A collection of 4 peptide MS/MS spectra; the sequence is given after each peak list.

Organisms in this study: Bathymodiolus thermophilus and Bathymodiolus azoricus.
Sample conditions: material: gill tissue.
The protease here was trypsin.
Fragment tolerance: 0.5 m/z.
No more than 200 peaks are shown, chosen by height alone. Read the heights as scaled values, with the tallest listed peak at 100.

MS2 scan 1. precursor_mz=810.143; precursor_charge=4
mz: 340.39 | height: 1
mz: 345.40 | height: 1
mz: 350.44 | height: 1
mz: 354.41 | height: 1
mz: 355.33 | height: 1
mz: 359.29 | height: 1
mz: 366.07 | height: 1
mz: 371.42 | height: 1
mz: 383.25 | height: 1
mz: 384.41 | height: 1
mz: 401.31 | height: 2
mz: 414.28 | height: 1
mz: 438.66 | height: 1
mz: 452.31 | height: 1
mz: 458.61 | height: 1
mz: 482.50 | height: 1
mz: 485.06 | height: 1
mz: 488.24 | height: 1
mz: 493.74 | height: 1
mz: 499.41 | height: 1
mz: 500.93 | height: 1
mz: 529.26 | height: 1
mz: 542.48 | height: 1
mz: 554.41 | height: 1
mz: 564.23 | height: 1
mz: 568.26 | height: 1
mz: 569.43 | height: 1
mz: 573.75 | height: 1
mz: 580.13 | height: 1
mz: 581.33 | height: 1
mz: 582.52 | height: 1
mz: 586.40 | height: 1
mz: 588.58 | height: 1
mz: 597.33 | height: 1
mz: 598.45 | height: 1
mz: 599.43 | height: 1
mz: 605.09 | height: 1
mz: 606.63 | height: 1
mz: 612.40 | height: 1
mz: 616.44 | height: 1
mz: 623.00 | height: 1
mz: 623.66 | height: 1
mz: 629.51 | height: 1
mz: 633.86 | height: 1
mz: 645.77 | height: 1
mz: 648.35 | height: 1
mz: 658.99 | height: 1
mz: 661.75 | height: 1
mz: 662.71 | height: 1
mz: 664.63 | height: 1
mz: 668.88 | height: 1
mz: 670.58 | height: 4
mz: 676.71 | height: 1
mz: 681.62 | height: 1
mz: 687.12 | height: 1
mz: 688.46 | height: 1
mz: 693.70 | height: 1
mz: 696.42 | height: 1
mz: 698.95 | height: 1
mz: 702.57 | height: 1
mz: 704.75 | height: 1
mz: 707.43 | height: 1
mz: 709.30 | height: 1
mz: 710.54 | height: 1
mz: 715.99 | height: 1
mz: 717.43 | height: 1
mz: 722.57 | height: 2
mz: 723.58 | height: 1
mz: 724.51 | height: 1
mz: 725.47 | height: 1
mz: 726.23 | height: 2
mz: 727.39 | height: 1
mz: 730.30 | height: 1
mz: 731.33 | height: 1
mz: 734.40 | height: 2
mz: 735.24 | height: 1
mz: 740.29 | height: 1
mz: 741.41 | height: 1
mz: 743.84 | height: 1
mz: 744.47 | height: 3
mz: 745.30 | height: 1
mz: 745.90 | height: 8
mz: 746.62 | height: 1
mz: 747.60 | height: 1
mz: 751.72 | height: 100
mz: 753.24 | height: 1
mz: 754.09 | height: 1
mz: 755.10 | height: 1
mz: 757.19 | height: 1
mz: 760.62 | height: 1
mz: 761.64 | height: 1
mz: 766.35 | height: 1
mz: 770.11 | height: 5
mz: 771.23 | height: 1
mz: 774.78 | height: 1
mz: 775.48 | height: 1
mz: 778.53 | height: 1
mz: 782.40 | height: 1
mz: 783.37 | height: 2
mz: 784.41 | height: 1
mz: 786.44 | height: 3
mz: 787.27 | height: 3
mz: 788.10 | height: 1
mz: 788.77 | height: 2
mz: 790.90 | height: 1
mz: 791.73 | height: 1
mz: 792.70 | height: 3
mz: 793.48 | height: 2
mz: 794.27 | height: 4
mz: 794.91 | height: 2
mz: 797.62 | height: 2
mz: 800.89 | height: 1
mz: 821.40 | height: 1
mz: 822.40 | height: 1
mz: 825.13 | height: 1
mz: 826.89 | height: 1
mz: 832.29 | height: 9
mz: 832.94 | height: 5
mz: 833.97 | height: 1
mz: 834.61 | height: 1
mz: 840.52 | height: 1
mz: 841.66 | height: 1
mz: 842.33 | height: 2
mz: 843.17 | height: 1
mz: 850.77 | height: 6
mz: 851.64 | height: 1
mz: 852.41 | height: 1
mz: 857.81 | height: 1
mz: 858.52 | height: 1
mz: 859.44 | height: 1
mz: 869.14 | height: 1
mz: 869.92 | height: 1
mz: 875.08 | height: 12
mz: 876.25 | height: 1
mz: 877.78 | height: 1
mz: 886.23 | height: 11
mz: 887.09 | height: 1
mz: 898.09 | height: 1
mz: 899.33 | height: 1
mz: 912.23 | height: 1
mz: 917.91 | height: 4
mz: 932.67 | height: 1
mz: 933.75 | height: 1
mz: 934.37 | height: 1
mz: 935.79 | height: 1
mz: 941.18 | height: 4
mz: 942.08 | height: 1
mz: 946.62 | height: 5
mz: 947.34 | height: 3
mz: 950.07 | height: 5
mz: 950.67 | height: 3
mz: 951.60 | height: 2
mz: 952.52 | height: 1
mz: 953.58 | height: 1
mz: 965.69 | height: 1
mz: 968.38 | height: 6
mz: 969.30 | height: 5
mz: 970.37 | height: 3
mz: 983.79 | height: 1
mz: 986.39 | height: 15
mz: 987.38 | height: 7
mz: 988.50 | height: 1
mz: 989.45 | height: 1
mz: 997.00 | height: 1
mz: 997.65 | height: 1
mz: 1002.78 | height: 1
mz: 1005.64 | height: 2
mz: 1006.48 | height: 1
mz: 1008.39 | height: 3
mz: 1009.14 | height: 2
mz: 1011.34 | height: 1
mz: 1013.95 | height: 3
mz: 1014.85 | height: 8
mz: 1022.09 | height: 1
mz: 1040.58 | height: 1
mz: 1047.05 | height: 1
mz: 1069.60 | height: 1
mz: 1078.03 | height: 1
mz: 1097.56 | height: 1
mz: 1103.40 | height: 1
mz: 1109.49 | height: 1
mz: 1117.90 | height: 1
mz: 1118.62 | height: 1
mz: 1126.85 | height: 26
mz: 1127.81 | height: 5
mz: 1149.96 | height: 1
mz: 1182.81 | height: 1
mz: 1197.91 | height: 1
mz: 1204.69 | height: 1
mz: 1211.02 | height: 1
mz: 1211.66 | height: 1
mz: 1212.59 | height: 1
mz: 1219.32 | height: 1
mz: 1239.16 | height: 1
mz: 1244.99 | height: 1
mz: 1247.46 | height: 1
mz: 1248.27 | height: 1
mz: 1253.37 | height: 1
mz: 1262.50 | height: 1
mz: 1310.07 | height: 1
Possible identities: {"SQGGASQQGGQPQQQAQQAQVTQAQPKEEKS": 0.99}
Residues the ladder does not order: S1-Q2, G3-A5, S6-Q7, P12-Q13, Q18-S31
Fragment annotation:
m/z 786.44: y14(2+)
m/z 850.77: y15(2+)
m/z 886.23: y16(2+)
m/z 950.07: y17(2+)
m/z 1013.95: y18(2+)
m/z 1126.85: y20(2+)
m/z 751.72: y20(3+)
m/z 794.27: y21(3+)
m/z 832.29: y23(3+)
m/z 875.08: y24(3+)
m/z 946.62: y26(3+)
m/z 1008.39: y29(3+)
m/z 744.47: b8
m/z 986.39: b11
m/z 734.40: b15(2+)
m/z 770.11: b16(2+)
m/z 726.23: b8-H2O
m/z 783.37: b9-H2O
m/z 968.38: b11-H2O
m/z 727.39: b8-H2O iso1
m/z 745.30: b8 iso1
m/z 784.41: b9-H2O iso1
m/z 987.38: b11 iso1

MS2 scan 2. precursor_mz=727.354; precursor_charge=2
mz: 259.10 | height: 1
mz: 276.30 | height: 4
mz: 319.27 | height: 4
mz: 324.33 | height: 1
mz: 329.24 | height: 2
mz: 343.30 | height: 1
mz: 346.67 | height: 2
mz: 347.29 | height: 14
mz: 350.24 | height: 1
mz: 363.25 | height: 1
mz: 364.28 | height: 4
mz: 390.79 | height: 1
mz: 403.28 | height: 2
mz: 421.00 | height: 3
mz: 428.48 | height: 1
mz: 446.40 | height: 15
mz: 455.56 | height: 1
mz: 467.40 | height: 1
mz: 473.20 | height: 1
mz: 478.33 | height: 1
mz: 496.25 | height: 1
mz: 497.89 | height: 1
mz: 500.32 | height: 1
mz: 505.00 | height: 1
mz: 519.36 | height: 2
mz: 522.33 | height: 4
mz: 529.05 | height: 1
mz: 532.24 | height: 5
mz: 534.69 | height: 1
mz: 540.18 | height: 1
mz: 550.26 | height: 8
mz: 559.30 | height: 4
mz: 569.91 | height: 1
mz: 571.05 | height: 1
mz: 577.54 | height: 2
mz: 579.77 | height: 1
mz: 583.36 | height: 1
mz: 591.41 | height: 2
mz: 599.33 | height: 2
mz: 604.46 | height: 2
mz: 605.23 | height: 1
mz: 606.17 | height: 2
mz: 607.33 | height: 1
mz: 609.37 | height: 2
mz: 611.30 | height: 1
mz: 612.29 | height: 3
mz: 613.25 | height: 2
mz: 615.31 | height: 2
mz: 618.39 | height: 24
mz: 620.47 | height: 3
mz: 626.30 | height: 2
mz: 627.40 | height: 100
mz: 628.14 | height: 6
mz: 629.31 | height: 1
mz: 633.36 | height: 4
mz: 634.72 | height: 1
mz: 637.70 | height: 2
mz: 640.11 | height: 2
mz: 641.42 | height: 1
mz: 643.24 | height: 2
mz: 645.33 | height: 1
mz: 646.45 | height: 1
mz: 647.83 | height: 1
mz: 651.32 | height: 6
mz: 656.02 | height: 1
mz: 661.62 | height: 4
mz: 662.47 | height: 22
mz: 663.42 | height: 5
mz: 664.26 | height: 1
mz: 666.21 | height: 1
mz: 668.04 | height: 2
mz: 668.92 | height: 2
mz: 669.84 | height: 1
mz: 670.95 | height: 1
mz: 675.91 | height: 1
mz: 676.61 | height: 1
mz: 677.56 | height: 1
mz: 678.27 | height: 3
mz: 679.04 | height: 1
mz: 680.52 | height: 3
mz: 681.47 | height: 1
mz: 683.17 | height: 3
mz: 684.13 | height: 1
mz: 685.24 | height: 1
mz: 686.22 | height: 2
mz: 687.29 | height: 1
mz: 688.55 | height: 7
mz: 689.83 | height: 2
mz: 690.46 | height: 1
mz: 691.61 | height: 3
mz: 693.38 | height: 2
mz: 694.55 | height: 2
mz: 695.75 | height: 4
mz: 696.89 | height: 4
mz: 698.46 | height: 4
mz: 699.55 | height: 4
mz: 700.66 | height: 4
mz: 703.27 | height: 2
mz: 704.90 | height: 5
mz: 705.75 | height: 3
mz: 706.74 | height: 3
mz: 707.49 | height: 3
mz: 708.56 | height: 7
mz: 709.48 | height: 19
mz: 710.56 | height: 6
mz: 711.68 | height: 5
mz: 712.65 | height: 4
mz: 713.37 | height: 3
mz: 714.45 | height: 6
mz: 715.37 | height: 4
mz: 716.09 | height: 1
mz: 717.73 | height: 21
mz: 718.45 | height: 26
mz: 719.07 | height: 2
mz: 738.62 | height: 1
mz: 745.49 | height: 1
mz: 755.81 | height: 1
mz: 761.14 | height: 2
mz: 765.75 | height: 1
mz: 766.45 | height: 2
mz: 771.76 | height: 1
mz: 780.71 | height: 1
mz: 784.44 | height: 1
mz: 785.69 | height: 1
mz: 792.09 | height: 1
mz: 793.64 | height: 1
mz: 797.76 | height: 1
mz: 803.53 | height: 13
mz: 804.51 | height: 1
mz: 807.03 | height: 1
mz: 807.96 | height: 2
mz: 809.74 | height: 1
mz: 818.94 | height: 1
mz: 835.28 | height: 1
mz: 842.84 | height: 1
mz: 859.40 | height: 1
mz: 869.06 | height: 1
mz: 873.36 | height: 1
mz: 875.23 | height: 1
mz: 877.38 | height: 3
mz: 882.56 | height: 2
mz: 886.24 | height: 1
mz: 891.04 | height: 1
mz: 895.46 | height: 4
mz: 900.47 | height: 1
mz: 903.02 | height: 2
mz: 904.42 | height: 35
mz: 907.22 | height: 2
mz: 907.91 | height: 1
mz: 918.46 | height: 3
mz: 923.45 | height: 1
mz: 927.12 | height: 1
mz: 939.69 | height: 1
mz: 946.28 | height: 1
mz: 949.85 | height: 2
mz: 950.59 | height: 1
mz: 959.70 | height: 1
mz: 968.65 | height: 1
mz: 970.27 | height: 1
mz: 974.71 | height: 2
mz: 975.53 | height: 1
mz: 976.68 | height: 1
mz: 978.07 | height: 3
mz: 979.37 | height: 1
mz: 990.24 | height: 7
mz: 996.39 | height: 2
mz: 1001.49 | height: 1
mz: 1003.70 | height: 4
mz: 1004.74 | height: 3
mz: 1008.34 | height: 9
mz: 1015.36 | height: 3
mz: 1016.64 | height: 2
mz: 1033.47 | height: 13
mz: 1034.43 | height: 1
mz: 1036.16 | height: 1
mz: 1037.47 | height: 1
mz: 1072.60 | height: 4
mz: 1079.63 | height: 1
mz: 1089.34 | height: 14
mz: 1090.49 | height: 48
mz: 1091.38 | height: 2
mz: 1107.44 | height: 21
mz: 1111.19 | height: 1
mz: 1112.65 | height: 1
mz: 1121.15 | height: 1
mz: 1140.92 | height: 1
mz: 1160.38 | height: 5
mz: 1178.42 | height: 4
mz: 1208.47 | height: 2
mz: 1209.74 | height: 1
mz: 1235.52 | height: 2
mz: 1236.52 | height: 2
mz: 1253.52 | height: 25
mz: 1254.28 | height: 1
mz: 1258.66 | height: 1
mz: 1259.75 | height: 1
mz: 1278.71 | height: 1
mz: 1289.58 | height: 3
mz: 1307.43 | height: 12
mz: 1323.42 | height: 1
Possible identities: {"SLYGETDEIVAEK": 0.99}
Residues the ladder does not order: S1-L2
Fragment annotation:
m/z 276.30: y2
m/z 347.29: y3
m/z 446.40: y4
m/z 559.30: y5
m/z 803.53: y7
m/z 904.42: y8
m/z 1033.47: y9
m/z 1090.49: y10
m/z 1253.52: y11
m/z 627.40: y11(2+)
m/z 364.28: b3
m/z 550.26: b5
m/z 651.32: b6
m/z 766.45: b7
m/z 895.46: b8
m/z 1008.34: b9
m/z 1107.44: b10
m/z 1178.42: b11
m/z 1307.43: b12
m/z 329.24: y3-H2O
m/z 1072.60: y10-H2O
m/z 1235.52: y11-H2O
m/z 618.39: y11-H2O(2+)
m/z 532.24: b5-H2O
m/z 633.36: b6-H2O
m/z 877.38: b8-H2O
m/z 1089.34: b10-H2O
m/z 1289.58: b12-H2O
m/z 522.33: a5
m/z 718.45: prec-H2O(2+)
m/z 804.51: y7 iso1
m/z 1034.43: y9 iso1
m/z 1091.38: y10 iso1
m/z 1236.52: y11-H2O iso1

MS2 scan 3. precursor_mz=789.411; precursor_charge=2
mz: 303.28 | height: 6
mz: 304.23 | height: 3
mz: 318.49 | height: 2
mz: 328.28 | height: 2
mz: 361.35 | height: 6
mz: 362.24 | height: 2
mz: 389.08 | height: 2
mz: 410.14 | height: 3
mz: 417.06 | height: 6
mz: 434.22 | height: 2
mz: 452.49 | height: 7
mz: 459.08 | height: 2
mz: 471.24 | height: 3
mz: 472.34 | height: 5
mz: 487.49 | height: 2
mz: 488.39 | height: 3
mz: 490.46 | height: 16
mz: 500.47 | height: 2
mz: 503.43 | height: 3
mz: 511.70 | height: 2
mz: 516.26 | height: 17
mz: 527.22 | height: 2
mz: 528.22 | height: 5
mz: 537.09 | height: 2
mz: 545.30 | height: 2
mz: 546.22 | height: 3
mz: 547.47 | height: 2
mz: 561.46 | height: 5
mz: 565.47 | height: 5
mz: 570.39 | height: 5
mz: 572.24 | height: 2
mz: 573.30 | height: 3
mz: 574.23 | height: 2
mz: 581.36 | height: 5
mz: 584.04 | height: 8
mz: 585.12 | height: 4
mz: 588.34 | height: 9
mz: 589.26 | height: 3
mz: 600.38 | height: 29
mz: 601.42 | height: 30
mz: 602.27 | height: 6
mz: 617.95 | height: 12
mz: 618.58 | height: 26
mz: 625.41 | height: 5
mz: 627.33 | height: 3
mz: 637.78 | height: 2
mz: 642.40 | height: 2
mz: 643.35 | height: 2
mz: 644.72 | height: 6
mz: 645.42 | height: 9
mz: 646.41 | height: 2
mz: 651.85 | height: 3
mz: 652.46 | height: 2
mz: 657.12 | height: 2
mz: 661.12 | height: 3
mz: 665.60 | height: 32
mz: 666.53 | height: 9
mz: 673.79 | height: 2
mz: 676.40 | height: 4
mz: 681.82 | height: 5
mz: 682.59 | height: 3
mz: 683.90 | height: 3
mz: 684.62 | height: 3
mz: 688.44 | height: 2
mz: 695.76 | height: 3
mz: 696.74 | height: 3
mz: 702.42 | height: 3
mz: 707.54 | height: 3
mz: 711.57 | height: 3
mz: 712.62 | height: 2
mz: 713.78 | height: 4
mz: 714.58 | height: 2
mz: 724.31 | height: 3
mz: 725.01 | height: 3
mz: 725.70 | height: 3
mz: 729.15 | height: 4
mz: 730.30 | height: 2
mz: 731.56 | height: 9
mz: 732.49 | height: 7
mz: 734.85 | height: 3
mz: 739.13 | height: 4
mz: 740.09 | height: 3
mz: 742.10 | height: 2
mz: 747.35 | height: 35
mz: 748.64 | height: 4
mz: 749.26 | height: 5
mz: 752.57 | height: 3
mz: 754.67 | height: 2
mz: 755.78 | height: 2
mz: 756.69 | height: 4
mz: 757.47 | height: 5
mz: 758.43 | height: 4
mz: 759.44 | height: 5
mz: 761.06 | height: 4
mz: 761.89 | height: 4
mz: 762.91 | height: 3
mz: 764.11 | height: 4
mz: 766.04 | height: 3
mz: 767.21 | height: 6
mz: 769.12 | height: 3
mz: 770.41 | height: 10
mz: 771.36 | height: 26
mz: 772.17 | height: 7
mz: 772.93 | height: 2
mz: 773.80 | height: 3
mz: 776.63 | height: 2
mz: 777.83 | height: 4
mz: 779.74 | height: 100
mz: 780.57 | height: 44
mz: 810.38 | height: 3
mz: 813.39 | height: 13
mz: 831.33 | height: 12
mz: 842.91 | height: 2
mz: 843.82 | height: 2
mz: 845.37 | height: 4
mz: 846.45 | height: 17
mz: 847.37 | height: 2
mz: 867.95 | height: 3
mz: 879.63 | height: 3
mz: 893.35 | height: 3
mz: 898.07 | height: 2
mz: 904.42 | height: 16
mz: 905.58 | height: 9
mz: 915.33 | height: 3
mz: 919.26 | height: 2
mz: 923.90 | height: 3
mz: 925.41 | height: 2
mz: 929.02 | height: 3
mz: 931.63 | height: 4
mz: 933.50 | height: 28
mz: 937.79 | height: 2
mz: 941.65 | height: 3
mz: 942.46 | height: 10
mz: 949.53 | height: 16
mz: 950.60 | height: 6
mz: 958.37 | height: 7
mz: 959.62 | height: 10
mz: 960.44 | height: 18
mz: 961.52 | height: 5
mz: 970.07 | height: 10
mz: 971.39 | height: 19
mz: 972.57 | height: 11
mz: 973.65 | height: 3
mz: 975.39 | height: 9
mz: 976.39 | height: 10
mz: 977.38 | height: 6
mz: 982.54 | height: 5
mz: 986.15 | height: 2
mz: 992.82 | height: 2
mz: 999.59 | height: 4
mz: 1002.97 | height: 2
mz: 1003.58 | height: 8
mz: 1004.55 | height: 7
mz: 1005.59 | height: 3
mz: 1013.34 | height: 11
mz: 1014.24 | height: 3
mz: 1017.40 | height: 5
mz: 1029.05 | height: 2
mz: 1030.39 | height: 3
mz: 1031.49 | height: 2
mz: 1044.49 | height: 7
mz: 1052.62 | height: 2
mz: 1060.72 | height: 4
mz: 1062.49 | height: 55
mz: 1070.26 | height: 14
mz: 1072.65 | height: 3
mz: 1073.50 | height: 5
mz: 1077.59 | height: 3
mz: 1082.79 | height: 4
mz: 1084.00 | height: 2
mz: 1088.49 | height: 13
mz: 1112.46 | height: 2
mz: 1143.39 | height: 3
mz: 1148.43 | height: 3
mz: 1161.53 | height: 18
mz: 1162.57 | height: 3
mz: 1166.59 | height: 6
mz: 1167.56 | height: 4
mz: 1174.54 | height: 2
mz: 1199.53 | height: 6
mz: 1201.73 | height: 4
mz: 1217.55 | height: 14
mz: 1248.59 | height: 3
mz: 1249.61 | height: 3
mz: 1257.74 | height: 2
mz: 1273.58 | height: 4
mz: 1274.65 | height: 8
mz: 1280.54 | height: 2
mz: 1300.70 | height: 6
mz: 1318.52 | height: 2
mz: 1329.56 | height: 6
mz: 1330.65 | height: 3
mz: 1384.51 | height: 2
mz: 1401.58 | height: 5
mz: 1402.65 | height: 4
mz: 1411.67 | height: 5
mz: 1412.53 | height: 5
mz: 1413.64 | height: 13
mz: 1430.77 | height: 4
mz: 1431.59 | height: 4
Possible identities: {"VGM(ox)LVESVEGAETIK": 0.99}
Residues the ladder does not order: V1-M3
Fragment annotation:
m/z 490.46: y4
m/z 747.35: y7
m/z 846.45: y8
m/z 933.50: y9
m/z 1062.49: y10
m/z 1161.53: y11
m/z 1274.65: y12
m/z 516.26: b5
m/z 645.42: b6
m/z 831.33: b8
m/z 960.44: b9
m/z 1017.40: b10
m/z 1088.49: b11
m/z 1217.55: b12
m/z 1318.52: b13
m/z 1431.59: b14
m/z 600.38: y6-H2O
m/z 1044.49: y10-H2O
m/z 627.33: b6-H2O
m/z 813.39: b8-H2O
m/z 942.46: b9-H2O
m/z 1199.53: b12-H2O
m/z 1413.64: b14-H2O
m/z 646.41: b6 iso1
m/z 847.37: y8 iso1
m/z 961.52: b9 iso1
m/z 1162.57: y11 iso1

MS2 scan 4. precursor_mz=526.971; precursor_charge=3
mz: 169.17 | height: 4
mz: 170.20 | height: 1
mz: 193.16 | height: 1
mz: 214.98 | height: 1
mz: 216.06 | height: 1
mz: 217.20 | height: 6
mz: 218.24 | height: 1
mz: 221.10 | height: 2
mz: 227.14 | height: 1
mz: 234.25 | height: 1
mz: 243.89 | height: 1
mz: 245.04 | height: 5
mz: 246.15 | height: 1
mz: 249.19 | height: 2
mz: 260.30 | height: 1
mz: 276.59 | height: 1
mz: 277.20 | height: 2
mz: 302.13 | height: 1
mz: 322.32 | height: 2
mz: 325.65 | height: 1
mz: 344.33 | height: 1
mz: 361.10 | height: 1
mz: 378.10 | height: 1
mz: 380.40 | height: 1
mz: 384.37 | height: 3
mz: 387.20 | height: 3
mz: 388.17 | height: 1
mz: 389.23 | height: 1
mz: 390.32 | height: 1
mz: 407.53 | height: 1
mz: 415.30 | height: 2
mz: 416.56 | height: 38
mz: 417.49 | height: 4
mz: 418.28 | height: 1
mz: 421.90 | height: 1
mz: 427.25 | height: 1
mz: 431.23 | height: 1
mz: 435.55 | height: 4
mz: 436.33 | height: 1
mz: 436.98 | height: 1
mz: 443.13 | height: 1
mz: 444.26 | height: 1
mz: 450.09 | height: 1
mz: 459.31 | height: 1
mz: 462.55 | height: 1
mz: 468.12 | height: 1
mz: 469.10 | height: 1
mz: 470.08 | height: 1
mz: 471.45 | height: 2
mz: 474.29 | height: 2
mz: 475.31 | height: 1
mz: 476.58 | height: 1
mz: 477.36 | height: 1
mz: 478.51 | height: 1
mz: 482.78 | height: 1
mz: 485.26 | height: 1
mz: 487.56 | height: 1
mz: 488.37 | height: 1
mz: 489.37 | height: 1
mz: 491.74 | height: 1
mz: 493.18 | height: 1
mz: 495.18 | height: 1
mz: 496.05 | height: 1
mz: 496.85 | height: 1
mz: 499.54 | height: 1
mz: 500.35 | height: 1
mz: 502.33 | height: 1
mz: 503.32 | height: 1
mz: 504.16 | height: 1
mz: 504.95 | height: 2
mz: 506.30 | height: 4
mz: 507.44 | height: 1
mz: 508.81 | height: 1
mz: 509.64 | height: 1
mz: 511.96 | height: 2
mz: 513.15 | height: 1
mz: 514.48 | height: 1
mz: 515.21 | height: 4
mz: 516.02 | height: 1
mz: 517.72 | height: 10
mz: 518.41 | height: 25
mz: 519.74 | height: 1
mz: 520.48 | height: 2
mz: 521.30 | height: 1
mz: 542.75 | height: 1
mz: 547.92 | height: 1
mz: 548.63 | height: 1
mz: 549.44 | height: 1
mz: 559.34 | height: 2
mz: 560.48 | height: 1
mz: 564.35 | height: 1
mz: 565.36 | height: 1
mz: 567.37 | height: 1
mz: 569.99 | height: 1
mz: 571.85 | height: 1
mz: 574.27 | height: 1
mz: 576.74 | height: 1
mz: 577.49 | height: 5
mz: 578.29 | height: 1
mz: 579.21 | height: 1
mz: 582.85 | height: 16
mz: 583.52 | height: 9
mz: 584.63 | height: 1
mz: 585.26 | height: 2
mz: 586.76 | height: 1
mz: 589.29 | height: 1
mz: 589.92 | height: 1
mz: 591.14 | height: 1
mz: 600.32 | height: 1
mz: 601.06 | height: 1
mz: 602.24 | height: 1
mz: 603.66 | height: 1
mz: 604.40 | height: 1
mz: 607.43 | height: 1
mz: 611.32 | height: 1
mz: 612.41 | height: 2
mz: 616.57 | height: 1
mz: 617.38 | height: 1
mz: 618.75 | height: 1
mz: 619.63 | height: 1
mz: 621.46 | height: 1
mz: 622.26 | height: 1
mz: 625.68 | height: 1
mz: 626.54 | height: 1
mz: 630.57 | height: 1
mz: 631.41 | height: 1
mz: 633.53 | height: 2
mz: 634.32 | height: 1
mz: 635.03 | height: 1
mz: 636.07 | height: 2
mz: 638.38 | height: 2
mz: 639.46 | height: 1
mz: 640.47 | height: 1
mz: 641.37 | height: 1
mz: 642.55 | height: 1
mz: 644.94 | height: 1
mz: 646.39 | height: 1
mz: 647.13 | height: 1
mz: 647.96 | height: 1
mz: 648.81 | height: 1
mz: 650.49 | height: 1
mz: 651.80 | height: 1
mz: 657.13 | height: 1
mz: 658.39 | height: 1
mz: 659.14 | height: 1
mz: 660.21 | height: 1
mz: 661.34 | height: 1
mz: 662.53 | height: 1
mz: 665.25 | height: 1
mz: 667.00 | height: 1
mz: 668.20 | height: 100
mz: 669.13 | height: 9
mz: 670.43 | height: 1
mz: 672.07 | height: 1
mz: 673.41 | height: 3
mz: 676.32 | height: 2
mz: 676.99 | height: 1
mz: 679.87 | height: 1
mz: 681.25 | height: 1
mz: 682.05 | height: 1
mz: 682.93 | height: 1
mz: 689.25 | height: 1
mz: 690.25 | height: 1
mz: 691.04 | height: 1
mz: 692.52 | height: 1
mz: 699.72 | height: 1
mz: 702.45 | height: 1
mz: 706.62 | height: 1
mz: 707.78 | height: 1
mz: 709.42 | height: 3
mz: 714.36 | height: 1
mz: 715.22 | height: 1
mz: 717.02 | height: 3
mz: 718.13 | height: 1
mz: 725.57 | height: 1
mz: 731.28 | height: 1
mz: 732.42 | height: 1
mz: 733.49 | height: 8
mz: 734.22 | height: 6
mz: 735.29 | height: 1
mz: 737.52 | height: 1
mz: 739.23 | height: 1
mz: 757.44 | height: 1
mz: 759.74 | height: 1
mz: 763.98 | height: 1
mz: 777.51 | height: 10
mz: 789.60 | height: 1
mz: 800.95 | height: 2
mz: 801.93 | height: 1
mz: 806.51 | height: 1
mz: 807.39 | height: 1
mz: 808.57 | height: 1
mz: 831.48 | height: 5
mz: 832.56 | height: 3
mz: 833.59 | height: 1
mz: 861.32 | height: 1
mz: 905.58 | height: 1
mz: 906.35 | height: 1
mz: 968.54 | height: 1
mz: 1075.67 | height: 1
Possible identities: {"IMGIPVHISIEEIK": 0.99}
Residues the ladder does not order: G3-I4, P5-H7, I8-I10, E11-I13
Fragment annotation:
m/z 518.41: y4
m/z 831.48: y7
m/z 416.56: y7(2+)
m/z 582.85: y10(2+)
m/z 668.20: y12(2+)
m/z 733.49: y13(2+)
m/z 245.04: b2
m/z 717.02: b13(2+)
m/z 217.20: a2
m/z 387.20: a4
m/z 832.56: y7 iso1